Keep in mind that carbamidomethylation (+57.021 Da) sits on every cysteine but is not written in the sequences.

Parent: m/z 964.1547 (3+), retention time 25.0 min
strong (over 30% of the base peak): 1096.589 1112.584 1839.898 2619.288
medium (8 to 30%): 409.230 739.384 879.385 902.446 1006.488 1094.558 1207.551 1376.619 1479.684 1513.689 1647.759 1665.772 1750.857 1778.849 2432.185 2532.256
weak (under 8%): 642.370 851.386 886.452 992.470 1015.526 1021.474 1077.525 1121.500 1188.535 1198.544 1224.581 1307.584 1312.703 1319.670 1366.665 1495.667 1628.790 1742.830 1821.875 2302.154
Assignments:
  409.230 y3
  739.384 y6
  886.452 y7
  1112.584 y9
  1312.703 y11
  1094.558 y18++
  2302.154 y19
  2532.256 y21
  1006.488 b9
  1479.684 b13
  1665.772 b15
  1778.849 b16
  2619.288 b23
  1647.759 b15-H2O
Matches:
  ASISTENFRPNFDVSIP[Oxidation]LFSKDHPR: about even
Measured neutral mass: 2889.442 Da

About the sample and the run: Derived from Homo sapiens. The sample: strain: FreeStyle 293-F; material: purified recombinant protein complex (EXT1-EXT2); genotype: co-expression of N-terminally truncated EXT1 and EXT2 (His-tagged, secreted); extract: in-gel trypsin digest. Enzyme: trypsin. The data come from Q Exactive.